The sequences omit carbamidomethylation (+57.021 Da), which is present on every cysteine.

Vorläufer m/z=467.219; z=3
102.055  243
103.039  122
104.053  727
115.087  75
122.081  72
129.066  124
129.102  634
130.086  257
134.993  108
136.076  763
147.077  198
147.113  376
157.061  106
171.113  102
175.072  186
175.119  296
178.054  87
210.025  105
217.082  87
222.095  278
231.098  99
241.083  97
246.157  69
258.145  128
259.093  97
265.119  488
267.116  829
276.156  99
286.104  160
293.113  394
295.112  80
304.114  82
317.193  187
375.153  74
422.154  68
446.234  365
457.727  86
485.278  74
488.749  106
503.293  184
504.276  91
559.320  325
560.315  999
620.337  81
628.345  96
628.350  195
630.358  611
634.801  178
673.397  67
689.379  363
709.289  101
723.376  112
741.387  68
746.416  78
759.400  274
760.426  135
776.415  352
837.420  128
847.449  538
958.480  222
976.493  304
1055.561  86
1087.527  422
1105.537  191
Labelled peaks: y1 147.113, y2 276.156, y4 504.276, y6 689.379, y7 776.415, y8 847.449, y9 976.493, y9 2+ 488.749, y10 1105.537, y11 2+ 634.801, b2 295.112, y1-H2O 129.102, y1-NH3 130.086, y2-H2O 258.145, y7-NH3 759.400, y9-H2O 958.480, y10-H2O 1087.527, a2 267.116, internal EE-CO 231.098, internal EE-H2O 241.083, internal EE 259.093, internal YE-CO 265.119, internal YE 293.113, internal YEE 422.154, Imm-E 102.055, Imm-M 104.053, Imm-Y 136.076
Ranked matches:
#1 MYEEASGKEVEK (prob. 0.99)
Formula: C59H94N14O23S | Backbone bonds with an ion: 9 of 11 | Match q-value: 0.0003 | Measured neutral mass: 1398.635 Da | Order not fixed by the main ion series: G7-K8, E9-V10

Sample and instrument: Species listed for the study: Chlamydomonas reinhardtii and Saccharomyces cerevisiae. Digestion enzyme: trypsin. Acquired on Q Exactive HF. The software merged each recognised isotope cluster into one peak at charge 1.